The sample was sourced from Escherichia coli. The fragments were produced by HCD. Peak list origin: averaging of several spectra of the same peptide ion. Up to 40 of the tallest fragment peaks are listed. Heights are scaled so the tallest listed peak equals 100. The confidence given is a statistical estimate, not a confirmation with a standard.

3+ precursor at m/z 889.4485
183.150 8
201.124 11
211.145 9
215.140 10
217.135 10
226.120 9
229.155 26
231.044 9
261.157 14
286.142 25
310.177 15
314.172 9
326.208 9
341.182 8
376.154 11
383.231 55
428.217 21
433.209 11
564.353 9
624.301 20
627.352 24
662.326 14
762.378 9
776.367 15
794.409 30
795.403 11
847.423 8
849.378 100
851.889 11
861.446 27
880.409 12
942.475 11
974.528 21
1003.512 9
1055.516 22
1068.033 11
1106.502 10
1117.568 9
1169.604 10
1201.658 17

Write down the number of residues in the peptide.
The peptide is 23 residues long.

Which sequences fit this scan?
{"DGIFVEDKDSPYVNLIVTREDNK": "99%"}

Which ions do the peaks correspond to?
261.157 = y2; 286.142 = b3; 428.217 = internal-KDSP; 433.209 = b4; 762.378 = y6; 794.409 = y20^3; 861.446 = y7; 974.528 = y8; 1003.512 = b18^2; 1068.033 = y18^2; 1106.502 = b10; 1117.568 = y19^2; 1201.658 = y10